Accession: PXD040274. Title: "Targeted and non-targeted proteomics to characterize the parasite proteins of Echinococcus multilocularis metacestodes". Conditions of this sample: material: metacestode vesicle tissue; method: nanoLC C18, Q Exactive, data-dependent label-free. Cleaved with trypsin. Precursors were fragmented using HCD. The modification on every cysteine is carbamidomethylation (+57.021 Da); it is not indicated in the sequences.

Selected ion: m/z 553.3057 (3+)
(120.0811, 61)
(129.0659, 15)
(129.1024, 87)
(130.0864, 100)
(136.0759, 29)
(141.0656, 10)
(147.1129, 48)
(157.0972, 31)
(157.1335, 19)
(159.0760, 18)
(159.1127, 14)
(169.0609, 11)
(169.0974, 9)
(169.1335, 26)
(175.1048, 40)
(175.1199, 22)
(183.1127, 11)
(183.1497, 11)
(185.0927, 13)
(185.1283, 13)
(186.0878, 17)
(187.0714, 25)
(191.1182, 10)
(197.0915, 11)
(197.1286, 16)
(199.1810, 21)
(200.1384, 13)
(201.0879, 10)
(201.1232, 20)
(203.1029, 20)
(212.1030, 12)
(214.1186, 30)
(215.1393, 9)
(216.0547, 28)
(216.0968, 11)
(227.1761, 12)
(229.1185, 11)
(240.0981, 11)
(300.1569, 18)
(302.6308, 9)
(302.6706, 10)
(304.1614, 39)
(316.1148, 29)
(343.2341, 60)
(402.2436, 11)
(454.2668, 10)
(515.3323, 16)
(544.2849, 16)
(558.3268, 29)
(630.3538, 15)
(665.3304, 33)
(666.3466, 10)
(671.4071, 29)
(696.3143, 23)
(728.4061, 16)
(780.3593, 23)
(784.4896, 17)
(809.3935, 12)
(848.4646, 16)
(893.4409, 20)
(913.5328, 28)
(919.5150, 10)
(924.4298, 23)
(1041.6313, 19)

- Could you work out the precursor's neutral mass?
  Neutral mass = 3 × (m/z − 1.00728) = 1656.895 Da.

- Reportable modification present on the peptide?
  No, none.

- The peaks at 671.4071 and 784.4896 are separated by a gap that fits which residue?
  Gap 113.0825: leucine or isoleucine (L/I), residue mass 113.0841.

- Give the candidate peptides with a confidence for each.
  TTDAEVKELLSQPVK
How sure: almost certain

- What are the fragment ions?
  [(129.10, "y1-H2O"), (130.09, "y1-NH3"), (147.11, "y1"), (185.09, "b2-H2O"), (203.10, "b2"), (300.16, "internal-AEV"), (316.11, "internal-DAE"), (343.23, "y3"), (454.27, "y4-NH3"), (558.33, "y5"), (671.41, "y6"), (728.41, "y13^2+"), (784.49, "y7"), (913.53, "y8"), (1041.63, "y9")]

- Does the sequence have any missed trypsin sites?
  1 skipped, after K7.